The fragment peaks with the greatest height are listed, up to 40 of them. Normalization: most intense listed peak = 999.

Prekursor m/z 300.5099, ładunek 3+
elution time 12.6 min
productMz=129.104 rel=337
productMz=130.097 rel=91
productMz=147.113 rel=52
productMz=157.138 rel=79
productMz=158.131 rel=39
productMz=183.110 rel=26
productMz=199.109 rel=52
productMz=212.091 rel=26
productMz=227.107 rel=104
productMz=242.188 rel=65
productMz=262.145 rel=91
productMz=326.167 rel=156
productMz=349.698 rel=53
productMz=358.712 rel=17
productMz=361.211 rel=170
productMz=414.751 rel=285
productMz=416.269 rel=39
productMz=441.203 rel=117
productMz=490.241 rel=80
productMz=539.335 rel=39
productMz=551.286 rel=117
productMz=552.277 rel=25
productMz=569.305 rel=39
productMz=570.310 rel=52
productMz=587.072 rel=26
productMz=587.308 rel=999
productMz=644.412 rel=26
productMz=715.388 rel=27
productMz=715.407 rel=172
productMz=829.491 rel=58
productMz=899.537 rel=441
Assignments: {"y1": 147.113, "y2": 262.145, "y3": 361.211, "y4": 490.241, "y5": 587.308, "y6": 715.407, "y7 2+": 414.751, "b5": 539.335, "y1-H2O": 129.104, "y5-H2O": 569.305, "y6-NH3 2+": 349.698, "a2": 157.138, "prec": 899.537, "internal PE-CO": 199.109, "internal PE": 227.107, "internal LK": 242.188, "internal PEVD": 441.203}
Putative IDs:
1) ALKPEVDK (99%)
Monoisotopic mass: 898.5124 Da
Error: -5.0 ppm
Explained intensity: 81%
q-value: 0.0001
Precursor neutral mass: 898.508 Da
Order not fixed by the main ion series: none

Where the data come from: Proteolysis was carried out with trypsin.